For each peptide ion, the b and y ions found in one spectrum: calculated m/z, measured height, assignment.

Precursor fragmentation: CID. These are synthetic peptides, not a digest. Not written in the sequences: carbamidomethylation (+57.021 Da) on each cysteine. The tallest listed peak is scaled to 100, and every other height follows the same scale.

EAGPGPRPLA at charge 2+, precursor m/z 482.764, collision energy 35
201.087 5 b2
258.108 3 b3
277.176 11 y5^2
305.687 3 y6^2
354.214 87 y7^2
355.161 3 b4
382.724 100 y8^2
412.183 6 b5
418.243 2 y9^2
438.240 5 b9^2
456.293 20 y4
553.346 51 y5
610.367 11 y6
707.420 11 y7
764.441 8 y8

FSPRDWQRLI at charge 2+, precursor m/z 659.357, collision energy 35
245.186 1 y2
401.287 2 y3
459.217 1 b7^2
488.262 3 b4
493.780 1 y7^2
529.346 4 y4
537.267 20 b8^2
542.307 14 y8^2
593.809 21 b9^2
603.289 100 b5
715.425 31 y5
789.368 1 b6
830.452 7 y6
917.426 3 b7

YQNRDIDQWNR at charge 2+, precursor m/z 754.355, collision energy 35
292.129 1 b2
475.241 2 y3
562.273 3 b4
603.300 82 y4
608.794 2 y9^2
667.300 1 b10^2
672.824 1 y10^2
677.300 16 b5
718.327 8 y5
790.384 3 b6
831.411 13 y6
905.411 100 b7
946.438 6 y7
1033.470 6 b8
1219.549 2 b9
1333.592 5 b10

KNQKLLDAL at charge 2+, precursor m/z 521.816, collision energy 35
203.139 16 y2
243.145 14 b2
306.695 2 b5^2
318.166 11 y3
363.237 14 b6^2
371.204 18 b3
400.747 5 y7^2
420.751 73 b7^2
431.250 14 y4
456.269 59 b8^2
499.299 55 b4
544.334 7 y5
612.383 32 b5
672.429 20 y6
725.467 61 b6
800.488 20 y7
840.494 32 b7
911.531 14 b8
914.531 100 y8

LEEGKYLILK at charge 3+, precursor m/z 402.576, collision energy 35
130.602 3 y2^2
147.113 5 y1
187.144 2 y3^2
243.134 47 b2
243.686 6 y4^2
260.197 7 y2
279.150 3 b5^2
325.218 9 y5^2
360.682 2 b6^2
372.177 6 b3
373.281 20 y3
389.265 3 y6^2
417.776 28 y7^2
473.766 53 b8^2
482.297 100 y8^2
486.365 10 y4
530.308 2 b9^2
546.819 72 y9^2
557.293 5 b5
649.428 8 y5
720.356 3 b6
833.440 3 b7
834.545 3 y7
946.524 3 b8